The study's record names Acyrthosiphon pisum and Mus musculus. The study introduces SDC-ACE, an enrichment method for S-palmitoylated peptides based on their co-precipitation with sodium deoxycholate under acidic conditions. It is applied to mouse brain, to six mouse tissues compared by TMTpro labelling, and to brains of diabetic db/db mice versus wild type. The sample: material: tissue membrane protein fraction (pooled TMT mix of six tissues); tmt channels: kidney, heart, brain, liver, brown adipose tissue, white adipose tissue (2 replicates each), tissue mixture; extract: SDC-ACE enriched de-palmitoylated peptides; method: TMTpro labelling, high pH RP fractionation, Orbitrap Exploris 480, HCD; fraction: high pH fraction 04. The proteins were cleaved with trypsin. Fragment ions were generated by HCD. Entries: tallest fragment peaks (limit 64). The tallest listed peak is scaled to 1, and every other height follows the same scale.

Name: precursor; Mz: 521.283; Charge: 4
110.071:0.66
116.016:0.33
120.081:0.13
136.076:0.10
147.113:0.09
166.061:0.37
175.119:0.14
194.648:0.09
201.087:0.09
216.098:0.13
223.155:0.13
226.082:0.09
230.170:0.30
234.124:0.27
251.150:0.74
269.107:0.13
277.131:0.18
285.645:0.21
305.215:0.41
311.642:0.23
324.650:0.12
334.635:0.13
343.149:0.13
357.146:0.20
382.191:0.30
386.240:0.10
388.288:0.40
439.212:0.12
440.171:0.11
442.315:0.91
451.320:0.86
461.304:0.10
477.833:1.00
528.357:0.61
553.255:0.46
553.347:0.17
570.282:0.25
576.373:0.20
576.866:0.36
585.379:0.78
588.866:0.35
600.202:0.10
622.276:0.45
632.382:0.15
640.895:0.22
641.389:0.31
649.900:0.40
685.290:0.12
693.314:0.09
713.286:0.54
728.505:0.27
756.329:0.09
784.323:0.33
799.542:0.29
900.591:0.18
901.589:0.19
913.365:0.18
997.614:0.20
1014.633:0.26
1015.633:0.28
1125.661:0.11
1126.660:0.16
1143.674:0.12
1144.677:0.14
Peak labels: 477.83 (y3++) | 442.32 (y2++) | 451.32 (y1) | 585.38 (y5++) | 251.15 (b2) | 110.07 (imm. H) | 528.36 (y4++) | 713.29 (b6) | 553.26 (b5) | 305.22 (tag ion) | 649.90 (y6++) | 576.87 (y5-NH3++) | 784.32 (b7) | 641.39 (y6-NH3++) | 382.19 (b3) | 640.90 (y6-H2O++) | 576.37 (y5-H2O++) | 357.15 (b6++) | 913.37 (b8) | 277.13 (b5++) | 269.11 (HM internal) | 216.10 (NT internal) | 223.16 (a2) | 685.29 (a6) | 439.21 (b4) | 440.17 (HMGN internal) | 756.33 (a7) | 201.09 (AE internal)
Best hit: IHMGNC(+57.02)AENTAK(+304.21)K(+304.21)
How sure: 99%
Other candidates: n/a
Modified residues: carbamidomethylation on C6, a TMTpro tag on K12 and a TMTpro tag on K13
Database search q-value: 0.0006
Protein match: Acetyl-CoA acetyltransferase, mitochondrial (Acat1, Q8QZT1)
Taxon: Mus musculus
Neutral mass: 2081.103 Da
Order taken from the database: I1-H2